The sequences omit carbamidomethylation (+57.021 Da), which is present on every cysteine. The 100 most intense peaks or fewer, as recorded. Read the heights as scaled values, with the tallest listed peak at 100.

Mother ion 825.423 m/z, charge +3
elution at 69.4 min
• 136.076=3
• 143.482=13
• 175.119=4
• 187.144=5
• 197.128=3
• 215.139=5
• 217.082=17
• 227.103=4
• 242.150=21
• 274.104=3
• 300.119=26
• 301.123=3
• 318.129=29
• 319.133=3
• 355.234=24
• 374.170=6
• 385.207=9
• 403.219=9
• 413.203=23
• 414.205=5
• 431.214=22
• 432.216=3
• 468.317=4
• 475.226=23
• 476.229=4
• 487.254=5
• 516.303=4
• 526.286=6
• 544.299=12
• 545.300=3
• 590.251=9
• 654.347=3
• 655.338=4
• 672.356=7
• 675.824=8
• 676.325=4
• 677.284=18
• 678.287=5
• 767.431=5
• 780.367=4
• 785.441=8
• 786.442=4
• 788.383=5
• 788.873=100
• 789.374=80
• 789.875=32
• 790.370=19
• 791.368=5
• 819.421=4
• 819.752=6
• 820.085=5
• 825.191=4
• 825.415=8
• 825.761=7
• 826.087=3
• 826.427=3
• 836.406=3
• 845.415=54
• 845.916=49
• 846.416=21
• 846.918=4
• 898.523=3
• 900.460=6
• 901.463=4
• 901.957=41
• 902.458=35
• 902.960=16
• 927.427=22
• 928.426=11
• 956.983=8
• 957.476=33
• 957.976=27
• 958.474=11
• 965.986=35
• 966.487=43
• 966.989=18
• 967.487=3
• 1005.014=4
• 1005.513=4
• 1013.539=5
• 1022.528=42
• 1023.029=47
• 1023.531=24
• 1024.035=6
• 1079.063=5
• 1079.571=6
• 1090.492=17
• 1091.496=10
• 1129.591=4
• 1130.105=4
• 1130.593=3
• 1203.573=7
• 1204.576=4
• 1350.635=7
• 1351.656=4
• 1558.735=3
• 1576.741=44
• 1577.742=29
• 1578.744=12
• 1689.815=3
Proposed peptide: TDTIIQLLPEFLYHLSN[Deamidated]GNER
Reliability: almost certain
Could also be: n/a
Mods: deamidation on N17
Matched intensity: 93%
Cleavages seen: 15 of 20
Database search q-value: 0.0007
Protein match: Condensin complex subunit 1 (dpy-28, Q9U2M1)
Residues: 1268-1288
Organism: Caenorhabditis elegans
Order not shown by the fragments: T1-D2, P9-E10, H14-L15, G18-E20
Fragment matches:
ion	m/z
y1	175.119
y4	475.226
y5	590.251
y6	677.284
y8	927.427
y9	1090.492
y10	1203.573
y11	1350.635
y11(2+)	675.824
y13	1576.741
y13(2+)	788.873
y14	1689.815
y14(2+)	845.415
y15(2+)	901.957
y16(2+)	965.986
y17(2+)	1022.528
y18(2+)	1079.063
y19(2+)	1129.591
b2	217.082
b3	318.129
b4	431.214
b5	544.299
b6	672.356
b7	785.441
b8	898.523
y13-H2O	1558.735
y14-H2O(2+)	836.406
y16-H2O(2+)	956.983
y16-NH3(2+)	957.476
b3-H2O	300.119
b4-H2O	413.203
b5-H2O	526.286
b6-H2O	654.347
b7-H2O	767.431
a4	403.219
a5	516.303
parent-H2O(3+)	819.421
int. TI-CO	187.144
int. TI-H2O	197.128
int. TI	215.139
int. PE	227.103
int. IQ	242.150
int. IIQ	355.234
int. PEF	374.170
int. IIQL	468.317
int. LPEF	487.254
Imm-Y	136.076
b3-H2O 13C	301.123
b3 13C	319.133
b4-H2O 13C	414.205
b4 13C	432.216
y4 13C	476.229
b5 13C	545.300
y11(2+) 13C	676.325
y6 13C	678.287
b7 13C	786.442
y13(2+) 13C	789.374
y13(2+) 13C2	789.875
y13(2+) 13C3	790.370
parent-H2O(3+) 13C	819.752
parent-H2O(3+) 13C2	820.085
y14(2+) 13C	845.916
y14(2+) 13C2	846.416
y14(2+) 13C3	846.918
y15(2+) 13C	902.458
y15(2+) 13C2	902.960
y8 13C	928.426
y16-NH3(2+) 13C	957.976
y16-NH3(2+) 13C2	958.474
y16(2+) 13C	966.487
y16(2+) 13C2	966.989
y16(2+) 13C3	967.487
y17(2+) 13C	1023.029
y17(2+) 13C2	1023.531
y17(2+) 13C3	1024.035
y18(2+) 13C	1079.571
y9 13C	1091.496
y10 13C	1204.576
y13 13C	1577.742
y13 13C2	1578.744

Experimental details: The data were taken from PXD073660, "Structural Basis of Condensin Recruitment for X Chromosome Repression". Sample source (organism): Caenorhabditis elegans. The enzyme used for digestion was trypsin. Instrument: Orbitrap Ascend.